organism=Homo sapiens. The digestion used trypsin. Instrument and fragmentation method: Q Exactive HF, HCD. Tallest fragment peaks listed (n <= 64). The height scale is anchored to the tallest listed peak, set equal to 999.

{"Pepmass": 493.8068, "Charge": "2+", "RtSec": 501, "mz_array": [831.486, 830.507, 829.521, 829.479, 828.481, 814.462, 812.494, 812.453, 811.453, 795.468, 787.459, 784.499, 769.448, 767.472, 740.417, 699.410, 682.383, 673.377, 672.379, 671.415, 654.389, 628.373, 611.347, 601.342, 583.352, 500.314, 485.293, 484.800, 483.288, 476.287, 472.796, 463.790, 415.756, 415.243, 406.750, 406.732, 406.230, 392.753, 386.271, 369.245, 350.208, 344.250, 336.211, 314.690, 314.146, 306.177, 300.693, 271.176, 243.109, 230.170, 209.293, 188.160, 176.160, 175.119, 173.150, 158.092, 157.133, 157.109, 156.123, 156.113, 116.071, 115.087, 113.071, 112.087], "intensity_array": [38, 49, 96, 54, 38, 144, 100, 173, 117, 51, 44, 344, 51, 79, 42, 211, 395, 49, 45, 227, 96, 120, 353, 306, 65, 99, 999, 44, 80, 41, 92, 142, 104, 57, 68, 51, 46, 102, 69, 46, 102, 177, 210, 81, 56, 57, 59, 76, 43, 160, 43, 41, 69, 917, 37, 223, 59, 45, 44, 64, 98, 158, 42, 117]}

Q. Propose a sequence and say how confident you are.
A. (tmt)-RGGQALR
Estimated probability: 95%
Next best: none close

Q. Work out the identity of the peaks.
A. 112.087 is imm. R-NH3 | 157.109 is y1-H2O | 158.092 is y1-NH3 | 175.119 is y1 | 230.170 is tag ion | 243.109 is GGQ internal | 271.176 is y2-NH3 | 306.177 is b4-NH3(2+) | 314.146 is GGQA internal | 314.690 is b4(2+) | 350.208 is b5(2+) | 386.271 is b1 | 406.750 is b6(2+) | 483.288 is b3-NH3 | 484.800 is precursor-H2O(2+) | 485.293 is precursor-NH3(2+) | 500.314 is b3 | 601.342 is y6 | 611.347 is b4-NH3 | 628.373 is b4 | 671.415 is a5 | 682.383 is b5-NH3 | 699.410 is b5 | 784.499 is a6 | 795.468 is b6-NH3 | 812.494 is b6

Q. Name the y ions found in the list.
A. y1 and y6.

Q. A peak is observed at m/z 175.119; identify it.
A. Peak at m/z 175.119, assigned y1: the last residue (R), charge 1+.

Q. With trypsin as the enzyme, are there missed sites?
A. Missed cleavages: 1; C-terminal to R1.

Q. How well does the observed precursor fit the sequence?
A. The deviation from the calculated m/z of 493.8065 is +0.7 ppm.